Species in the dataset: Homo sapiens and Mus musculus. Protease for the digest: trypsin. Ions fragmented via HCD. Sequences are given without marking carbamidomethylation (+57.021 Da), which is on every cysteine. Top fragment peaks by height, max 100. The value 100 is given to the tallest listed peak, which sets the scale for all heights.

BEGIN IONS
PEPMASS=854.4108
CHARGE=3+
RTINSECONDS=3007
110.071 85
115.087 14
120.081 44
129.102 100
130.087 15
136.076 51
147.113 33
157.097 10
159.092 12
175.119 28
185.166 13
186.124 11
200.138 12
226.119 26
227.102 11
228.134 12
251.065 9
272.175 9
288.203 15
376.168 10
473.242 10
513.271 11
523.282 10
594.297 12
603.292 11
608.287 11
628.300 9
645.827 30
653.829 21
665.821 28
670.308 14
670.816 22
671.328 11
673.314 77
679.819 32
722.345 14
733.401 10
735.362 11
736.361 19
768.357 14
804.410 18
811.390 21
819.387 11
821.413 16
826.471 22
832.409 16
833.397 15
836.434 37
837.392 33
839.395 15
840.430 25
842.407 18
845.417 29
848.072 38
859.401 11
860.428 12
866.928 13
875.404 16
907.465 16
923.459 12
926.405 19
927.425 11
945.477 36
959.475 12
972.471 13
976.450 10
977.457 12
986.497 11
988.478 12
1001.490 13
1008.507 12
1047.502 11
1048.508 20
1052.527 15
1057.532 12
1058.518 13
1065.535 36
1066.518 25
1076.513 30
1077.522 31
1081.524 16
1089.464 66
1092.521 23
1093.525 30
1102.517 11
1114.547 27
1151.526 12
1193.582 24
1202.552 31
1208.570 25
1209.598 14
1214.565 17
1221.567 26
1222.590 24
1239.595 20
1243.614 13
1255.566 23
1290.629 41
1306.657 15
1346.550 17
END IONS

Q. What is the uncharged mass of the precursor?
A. Subtract 1.00728 from the m/z and multiply the result by 3: 2560.211 Da.

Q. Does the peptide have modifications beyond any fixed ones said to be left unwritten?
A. The answer is yes: oxidation on M10 and oxidation on M20.

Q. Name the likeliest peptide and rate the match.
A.
- GVAERTPSFM[+15.9949]YPQGTSSSQM[+15.9949]VLR	0.95

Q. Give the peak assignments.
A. 120.081 is immonium F, 129.102 is a2, 136.076 is immonium Y, 157.097 is b2, 175.119 is y1, 200.138 is a3, 228.134 is b3, 288.203 is y2, 473.242 is b9++, 513.271 is b5, 628.300 is b11++, 653.829 is y12++, 735.362 is y13++, 819.387 is y7-NH3, 836.434 is y7, 923.459 is y8, 945.477 is b9, 1081.524 is y10, 1092.521 is b10, 1093.525 is b10 13C, 1209.598 is y11, 1243.614 is y22-H2O++, 1255.566 is b11, 1306.657 is y12

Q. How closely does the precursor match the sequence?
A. A theoretical m/z of 854.4089 puts the error at +2.2 ppm.